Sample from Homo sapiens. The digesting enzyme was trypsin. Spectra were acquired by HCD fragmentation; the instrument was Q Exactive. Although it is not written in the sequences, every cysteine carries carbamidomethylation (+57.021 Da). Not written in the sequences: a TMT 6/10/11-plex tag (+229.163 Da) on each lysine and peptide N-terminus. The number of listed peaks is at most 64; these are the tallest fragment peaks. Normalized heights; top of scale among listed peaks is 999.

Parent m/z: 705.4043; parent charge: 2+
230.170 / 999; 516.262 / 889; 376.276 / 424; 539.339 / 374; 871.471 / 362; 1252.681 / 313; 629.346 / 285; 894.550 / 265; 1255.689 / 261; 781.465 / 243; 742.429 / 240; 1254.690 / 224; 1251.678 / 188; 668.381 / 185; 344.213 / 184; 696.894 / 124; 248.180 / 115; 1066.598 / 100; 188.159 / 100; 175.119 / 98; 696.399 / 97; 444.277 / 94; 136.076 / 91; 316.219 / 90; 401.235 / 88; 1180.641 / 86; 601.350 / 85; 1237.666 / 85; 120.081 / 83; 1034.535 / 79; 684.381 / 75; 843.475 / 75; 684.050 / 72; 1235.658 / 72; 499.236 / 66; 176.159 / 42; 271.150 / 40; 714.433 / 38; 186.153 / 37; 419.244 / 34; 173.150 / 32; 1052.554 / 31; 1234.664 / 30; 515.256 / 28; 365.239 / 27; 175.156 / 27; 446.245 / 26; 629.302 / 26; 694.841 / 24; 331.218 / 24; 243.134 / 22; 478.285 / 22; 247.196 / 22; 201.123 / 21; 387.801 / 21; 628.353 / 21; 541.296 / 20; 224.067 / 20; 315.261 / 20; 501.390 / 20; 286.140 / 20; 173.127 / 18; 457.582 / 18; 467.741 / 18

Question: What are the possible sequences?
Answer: NGDILEYK, near certain

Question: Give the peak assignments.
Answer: 136.076 imm Y; 230.170 tag ion; 243.134 internal-LE; 286.140 internal-GDI; 316.219 a1; 344.213 b1; 376.276 y1; 401.235 b2; 499.236 b3-NH3; 516.262 b3; 539.339 y2; 601.350 a4; 629.346 b4; 668.381 y3; 696.399 prec-H2O++; 696.894 prec-NH3++; 714.433 a5; 742.429 b5; 781.465 y4; 843.475 a6; 871.471 b6; 894.550 y5; 1034.535 b7; 1066.598 y7

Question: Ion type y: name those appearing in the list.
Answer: y1, y2, y3, y4, y5 and y7.

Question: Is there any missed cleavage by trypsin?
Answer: None present.

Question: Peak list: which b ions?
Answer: b1, b2, b3, b4, b5, b6 and b7.